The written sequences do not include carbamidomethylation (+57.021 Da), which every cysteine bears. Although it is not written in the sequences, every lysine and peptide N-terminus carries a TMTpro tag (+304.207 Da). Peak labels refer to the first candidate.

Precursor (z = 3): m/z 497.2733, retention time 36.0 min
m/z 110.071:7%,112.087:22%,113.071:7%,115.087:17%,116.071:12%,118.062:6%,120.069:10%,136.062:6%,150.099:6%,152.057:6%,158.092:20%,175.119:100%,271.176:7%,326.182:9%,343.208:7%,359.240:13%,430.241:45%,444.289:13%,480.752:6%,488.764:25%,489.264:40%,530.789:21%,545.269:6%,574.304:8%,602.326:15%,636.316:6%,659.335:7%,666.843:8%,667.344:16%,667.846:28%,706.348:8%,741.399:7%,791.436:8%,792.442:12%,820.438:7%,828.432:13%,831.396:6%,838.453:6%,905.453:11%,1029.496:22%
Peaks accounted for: 175.12: y1 +R; 343.21: y3 +PA; 430.24: y4 +S; 545.27: y5 +D; 831.40: y8 +GTQ; 1029.50: y10 +PT; 530.79: b7++; 574.30: b8++ +S; 158.09: y1-NH3; 326.18: y3-NH3; 271.18: b2-NH3++; 112.09: R-NH3 immonium
Proposed peptide: RPTGTQDSPAR [very strong, 99%]
Formula: C55[13C]7H105N19[15N]2O21 | Calculated mass: 1488.7969 Da | Error: +0.8 ppm | Explained intensity: 46% | From protein: Collagen alpha-2(XI) chain (COL11A2, P13942) | Location: 1559-1569 | Species: Homo sapiens | Measured neutral mass: 1488.798 Da | Residues whose order the peaks leave open: P2-T3, G4-Q6, P9-A10

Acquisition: The sample comes from Homo sapiens. Enzymatic digestion was performed using trypsin. Instrument = Orbitrap Exploris 480; fragmentation = HCD.